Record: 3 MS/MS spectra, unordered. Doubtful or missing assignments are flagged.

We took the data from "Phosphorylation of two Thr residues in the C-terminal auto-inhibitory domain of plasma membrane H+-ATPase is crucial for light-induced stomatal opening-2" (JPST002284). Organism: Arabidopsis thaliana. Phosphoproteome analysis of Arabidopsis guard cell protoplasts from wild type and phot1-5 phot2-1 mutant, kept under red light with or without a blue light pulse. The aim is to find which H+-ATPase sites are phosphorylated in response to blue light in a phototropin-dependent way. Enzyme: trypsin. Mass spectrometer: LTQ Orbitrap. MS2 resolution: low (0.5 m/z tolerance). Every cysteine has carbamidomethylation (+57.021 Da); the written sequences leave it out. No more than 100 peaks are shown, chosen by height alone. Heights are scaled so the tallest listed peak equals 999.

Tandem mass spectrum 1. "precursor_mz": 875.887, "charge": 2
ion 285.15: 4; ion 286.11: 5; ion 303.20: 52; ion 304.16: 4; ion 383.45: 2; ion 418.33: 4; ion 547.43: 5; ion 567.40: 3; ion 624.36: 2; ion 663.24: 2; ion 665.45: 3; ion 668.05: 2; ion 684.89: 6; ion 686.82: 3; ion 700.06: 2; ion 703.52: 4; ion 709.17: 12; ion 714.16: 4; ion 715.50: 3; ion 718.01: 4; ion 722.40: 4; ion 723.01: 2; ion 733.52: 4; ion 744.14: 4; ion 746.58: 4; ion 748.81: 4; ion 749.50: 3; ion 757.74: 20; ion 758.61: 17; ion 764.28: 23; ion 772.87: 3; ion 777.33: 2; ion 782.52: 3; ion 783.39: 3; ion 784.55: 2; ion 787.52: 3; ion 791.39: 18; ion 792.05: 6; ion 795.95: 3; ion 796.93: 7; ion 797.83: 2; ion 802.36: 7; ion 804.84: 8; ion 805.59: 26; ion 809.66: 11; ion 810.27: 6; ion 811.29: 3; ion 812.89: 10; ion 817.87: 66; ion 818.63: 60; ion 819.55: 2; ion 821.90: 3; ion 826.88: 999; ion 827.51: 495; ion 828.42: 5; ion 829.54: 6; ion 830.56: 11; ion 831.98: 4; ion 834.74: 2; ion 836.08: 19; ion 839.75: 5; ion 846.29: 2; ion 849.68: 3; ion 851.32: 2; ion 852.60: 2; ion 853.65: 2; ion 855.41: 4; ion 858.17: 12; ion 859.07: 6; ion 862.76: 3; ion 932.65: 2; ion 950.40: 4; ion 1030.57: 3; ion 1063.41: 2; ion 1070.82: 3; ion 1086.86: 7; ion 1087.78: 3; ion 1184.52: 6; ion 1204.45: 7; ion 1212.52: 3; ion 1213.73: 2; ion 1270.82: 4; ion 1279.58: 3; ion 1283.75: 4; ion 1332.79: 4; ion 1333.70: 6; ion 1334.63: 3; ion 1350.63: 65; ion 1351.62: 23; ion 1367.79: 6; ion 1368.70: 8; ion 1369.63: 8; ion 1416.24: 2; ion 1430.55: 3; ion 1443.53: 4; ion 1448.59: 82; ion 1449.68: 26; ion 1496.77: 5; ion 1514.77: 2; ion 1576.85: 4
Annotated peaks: 303.20 is y2 +QR | 1448.59 is b13 | 764.28 is b8-H2O | 1350.63 is b13-H3PO4 | 826.88 is precursor-H3PO4++ | 1351.62 is b13-H3PO4 iso1 | 1449.68 is b13 iso1
Possible identities: {"VHACVGGTS(ph)VREDQR": 0.40, "VHACVGGT(ph)SVREDQR": 0.20}
The site of the modification is ambiguous.
Observed mass: 1749.759 Da

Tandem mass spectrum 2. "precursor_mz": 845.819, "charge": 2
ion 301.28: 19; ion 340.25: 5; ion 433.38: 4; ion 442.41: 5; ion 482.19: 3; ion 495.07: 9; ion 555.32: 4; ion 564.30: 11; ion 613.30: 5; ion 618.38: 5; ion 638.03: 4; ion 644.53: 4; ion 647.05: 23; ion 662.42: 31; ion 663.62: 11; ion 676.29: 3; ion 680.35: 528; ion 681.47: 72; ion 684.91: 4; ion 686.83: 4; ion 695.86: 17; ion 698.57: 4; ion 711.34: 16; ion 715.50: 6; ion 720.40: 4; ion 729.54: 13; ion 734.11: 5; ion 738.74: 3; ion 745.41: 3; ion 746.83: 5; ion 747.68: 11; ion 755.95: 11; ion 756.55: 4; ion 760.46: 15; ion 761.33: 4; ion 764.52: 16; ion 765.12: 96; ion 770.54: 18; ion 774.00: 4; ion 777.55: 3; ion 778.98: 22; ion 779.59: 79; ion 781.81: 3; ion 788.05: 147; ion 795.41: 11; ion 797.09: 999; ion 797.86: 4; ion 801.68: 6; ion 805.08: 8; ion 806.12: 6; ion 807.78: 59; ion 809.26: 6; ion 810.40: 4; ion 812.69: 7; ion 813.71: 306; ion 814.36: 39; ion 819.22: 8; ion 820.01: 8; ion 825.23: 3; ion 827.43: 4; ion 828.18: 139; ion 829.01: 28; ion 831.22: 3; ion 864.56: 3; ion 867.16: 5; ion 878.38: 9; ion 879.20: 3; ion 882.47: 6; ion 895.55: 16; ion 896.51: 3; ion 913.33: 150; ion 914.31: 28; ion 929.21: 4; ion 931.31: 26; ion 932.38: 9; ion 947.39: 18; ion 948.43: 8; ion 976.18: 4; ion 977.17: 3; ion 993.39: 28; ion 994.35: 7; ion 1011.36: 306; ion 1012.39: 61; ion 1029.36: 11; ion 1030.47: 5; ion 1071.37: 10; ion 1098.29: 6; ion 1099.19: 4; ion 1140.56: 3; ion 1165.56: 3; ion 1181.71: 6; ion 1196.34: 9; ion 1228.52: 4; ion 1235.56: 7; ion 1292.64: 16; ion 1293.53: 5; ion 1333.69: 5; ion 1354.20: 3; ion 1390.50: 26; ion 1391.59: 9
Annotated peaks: 680.35 is y6 | 1390.50 is y12 | 1011.36 is b8 | 647.05 is y12-H3PO4++ | 564.30 is b5-H3PO4 | 711.34 is b6-H3PO4 | 913.33 is b8-H3PO4 | 993.39 is b8-H2O | 797.09 is precursor-H3PO4++ | 681.47 is y6 iso1 | 914.31 is b8-H3PO4 iso1 | 994.35 is b8-H2O iso1 | 1391.59 is y12 iso1
Possible identities: {"YHGHS(ph)M(ox)SDPGSTYR": 0.80, "YHGHSM(ox)S(ph)DPGSTYR": 0.10}
The site of the modification is ambiguous.
Observed mass: 1689.623 Da

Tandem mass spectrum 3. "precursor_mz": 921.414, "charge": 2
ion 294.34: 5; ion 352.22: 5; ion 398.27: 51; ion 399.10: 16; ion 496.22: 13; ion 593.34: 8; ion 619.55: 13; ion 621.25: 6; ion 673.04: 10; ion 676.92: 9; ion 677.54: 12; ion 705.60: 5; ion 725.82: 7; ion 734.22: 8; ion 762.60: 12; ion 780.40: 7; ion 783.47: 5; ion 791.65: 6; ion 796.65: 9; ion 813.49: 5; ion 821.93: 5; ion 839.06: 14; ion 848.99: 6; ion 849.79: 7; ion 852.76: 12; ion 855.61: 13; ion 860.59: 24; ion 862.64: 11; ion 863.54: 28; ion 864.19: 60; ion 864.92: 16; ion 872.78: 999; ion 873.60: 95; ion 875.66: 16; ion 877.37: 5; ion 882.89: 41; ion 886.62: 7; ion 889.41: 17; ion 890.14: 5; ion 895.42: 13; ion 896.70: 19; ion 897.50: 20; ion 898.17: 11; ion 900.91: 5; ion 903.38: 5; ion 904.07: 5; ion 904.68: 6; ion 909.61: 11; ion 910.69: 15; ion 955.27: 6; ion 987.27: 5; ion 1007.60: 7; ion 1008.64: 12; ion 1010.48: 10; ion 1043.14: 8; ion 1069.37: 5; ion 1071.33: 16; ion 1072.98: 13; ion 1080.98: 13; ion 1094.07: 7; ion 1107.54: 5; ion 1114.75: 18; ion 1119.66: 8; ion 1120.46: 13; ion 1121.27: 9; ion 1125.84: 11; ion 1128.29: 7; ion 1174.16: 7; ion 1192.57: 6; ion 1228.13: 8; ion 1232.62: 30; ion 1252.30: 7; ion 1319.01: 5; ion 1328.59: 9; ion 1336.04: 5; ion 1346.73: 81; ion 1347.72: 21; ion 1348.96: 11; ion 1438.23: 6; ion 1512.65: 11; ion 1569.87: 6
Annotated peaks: 860.59 is y7 | 1232.62 is b10 | 1346.73 is b11 +N | 398.27 is y4-H3PO4 | 872.78 is precursor-H3PO4++ | 1347.72 is b11 iso1
Possible identities: {"YLDDNTIFHLNPS(ph)GR": 0.99}
Observed mass: 1840.813 Da